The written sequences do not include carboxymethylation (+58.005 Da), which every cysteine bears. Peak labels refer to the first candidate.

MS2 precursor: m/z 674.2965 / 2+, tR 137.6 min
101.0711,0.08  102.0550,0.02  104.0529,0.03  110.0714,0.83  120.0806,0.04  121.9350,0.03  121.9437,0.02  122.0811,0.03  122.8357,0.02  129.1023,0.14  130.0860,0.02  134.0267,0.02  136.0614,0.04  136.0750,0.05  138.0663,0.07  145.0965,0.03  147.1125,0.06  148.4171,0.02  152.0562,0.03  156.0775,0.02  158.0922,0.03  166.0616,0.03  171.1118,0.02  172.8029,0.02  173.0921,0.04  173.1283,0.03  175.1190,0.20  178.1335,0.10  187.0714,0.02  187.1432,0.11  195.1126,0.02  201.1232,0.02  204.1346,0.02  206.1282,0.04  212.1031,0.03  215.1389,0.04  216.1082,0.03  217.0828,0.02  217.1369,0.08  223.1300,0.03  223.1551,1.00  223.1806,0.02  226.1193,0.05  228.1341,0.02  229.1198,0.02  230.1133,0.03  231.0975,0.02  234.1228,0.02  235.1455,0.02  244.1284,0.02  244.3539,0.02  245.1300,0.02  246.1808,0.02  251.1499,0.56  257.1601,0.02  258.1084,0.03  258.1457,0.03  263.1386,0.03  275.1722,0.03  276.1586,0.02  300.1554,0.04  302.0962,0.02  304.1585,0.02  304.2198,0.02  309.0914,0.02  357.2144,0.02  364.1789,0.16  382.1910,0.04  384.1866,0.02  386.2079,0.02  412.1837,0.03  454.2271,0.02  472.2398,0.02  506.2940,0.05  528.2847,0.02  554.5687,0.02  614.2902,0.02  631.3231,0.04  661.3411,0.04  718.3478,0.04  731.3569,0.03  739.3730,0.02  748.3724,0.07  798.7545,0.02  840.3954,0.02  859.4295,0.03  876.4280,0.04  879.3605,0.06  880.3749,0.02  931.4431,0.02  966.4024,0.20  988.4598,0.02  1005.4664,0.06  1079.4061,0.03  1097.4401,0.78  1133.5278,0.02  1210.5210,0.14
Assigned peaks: imm E (102.0550), imm M (104.0529), imm H (110.0714), y1-17 (158.0922), y1 (175.1190), int VE-28 (201.1232), int IM-28 (217.1369), a2 (223.1551), int VE (229.1198), int IM (245.1300), b2 (251.1499), y2 (304.1585), b3-18 (364.1789), b3 (382.1910), y3-17 (386.2079), y5-17 (614.2902), y5 (631.3231), y6 (718.3478), y7 (879.3605), y8 (966.4024), y9 (1097.4401), y10 (1210.5210)
Proposed sequence: HIMSCSPMVER
Reliability: secure
Elemental formula: C54H90N16O18S3
Calculated mass: 1346.5781 Da
Matched intensity: 64%
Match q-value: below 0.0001
Protein: Synaptopodin (SYNPO, A0A8I3X673)
Location: 708-718
Taxon: Callithrix jacchus
Precursor neutral mass: 1346.578 Da
Order not fixed by the main ion series: P7-V9

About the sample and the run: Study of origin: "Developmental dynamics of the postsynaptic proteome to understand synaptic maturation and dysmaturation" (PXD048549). Organisms in this study: Callithrix jacchus and Mus musculus. The sample was digested using trypsin. The measurements used Q Exactive HF-X as the mass spectrometer and HCD for fragmentation.